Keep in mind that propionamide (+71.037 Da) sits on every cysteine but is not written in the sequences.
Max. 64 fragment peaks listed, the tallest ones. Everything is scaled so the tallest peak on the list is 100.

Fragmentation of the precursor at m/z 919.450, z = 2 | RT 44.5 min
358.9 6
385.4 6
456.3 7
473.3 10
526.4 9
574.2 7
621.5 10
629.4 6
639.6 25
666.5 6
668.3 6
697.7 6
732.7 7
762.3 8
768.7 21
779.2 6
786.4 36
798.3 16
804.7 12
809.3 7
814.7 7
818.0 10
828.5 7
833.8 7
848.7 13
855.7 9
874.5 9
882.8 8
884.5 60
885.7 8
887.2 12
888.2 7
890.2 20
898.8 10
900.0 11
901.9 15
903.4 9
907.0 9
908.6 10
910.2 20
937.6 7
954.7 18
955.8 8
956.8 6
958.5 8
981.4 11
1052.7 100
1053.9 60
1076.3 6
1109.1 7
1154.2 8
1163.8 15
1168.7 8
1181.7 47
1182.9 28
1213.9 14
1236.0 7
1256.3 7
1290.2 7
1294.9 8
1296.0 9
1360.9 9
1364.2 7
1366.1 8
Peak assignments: y9 (884.5), y11 +PA (1052.7), y12 +E (1181.7), y13 +I (1294.9), y18(2+) (855.7), b6 (473.3), b9 +AIE (786.4), y10-18 (937.6), b6-17 (456.3), b7-18 (526.4), a8 (629.4), y9+i (885.7)
ID: AGATGDAIEPAPPSQGAEAK
Confidence: very likely
Calculated mass: 1836.8854 Da
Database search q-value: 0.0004

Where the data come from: The biological material was derived from Homo sapiens. Experimental condition: material: neurons. Proteolysis: trypsin. Data were collected with CID fragmentation on LTQ Orbitrap Velos. Expect fragment mass errors of up to 0.5 m/z.